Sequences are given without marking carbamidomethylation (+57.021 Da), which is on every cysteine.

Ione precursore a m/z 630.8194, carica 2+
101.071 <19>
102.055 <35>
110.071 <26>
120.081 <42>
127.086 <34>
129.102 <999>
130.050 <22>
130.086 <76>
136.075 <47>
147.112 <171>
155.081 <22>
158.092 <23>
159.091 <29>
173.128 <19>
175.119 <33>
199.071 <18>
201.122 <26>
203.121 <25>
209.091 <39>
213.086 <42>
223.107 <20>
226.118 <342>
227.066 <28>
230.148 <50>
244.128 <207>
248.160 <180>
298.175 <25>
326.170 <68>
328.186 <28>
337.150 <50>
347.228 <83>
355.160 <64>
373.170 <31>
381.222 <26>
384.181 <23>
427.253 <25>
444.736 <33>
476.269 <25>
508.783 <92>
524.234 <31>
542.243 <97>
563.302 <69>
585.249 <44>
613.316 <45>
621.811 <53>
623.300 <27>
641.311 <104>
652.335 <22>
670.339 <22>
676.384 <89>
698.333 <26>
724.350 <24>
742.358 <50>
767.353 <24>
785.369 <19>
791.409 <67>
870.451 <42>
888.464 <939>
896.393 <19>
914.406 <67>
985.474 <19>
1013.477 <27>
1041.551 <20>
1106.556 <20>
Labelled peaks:
  147.11 y1
  347.23 y3
  563.30 y5
  676.38 y6
  227.07 b2
  355.16 b3
  585.25 b5
  698.33 b6
  914.41 b8
  129.10 y1-H2O
  130.09 y1-NH3
  888.46 y8-H2O
  444.74 y8-H2O 2+
  508.78 y9-H2O 2+
  337.15 b3-H2O
  896.39 b8-H2O
  199.07 a2
  670.34 a6
  621.81 prec-H2O 2+
  101.07 Imm-Q
  102.06 Imm-E
Rank 1: [-17.0265]-QDKTEITDTVK
P(correct): 65%
Other possibilities: [-17.0265]-QDKTEITDVTK (prob. 35%)
Two adjacent residues could be the other way round.

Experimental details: Biological source: Actinia fragacea. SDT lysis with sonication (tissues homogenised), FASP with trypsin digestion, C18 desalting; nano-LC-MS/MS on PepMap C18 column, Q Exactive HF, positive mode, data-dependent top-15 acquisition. Conditions of this sample: material: nematocysts; extract: SDT buffer protein extract, trypsin digest. Proteolysis was carried out with trypsin. The instrument used was Q Exactive HF.